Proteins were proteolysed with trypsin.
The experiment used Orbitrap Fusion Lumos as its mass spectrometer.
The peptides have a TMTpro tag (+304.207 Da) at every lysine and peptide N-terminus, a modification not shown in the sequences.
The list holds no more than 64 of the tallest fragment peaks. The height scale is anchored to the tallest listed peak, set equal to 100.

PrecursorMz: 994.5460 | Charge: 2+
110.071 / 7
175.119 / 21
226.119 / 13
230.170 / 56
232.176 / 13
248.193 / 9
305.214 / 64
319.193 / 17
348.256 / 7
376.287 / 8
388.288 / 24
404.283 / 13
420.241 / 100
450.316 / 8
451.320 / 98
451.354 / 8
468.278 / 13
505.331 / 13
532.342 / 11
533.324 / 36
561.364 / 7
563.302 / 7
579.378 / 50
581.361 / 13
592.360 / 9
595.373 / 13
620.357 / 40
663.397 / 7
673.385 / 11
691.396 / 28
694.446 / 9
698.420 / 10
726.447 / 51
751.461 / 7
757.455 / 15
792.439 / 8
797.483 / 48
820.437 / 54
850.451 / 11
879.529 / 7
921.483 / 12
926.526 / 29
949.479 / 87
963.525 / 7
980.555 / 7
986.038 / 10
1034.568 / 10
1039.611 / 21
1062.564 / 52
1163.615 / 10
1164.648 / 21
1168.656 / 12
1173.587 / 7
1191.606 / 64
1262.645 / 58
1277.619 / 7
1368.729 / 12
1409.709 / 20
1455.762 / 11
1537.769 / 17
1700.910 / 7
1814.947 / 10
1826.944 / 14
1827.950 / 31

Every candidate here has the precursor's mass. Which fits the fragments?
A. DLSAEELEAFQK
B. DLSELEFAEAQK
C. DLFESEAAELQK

Candidate A.

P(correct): 99%
Ion assignments: y1 (451.320); y2 (579.378); y3 (726.447); y4 (797.483); y5 (926.526); y6 (1039.611); y7 (1168.656); y9 (1368.729); y10 (1455.762); b1 (420.241); b2 (533.324); b3 (620.357); b4 (691.396); b5 (820.437); b6 (949.479); b7 (1062.564); b8 (1191.606); b9 (1262.645); b10 (1409.709); b11 (1537.769); y2-18 (561.364); b4-18 (673.385); b8-18 (1173.587); a2 (505.331); a3 (592.360); a4 (663.397); a5 (792.439); a6 (921.483); a7 (1034.568); a8 (1163.615); precursor-17(2+) (986.038); cleaved tag (305.214)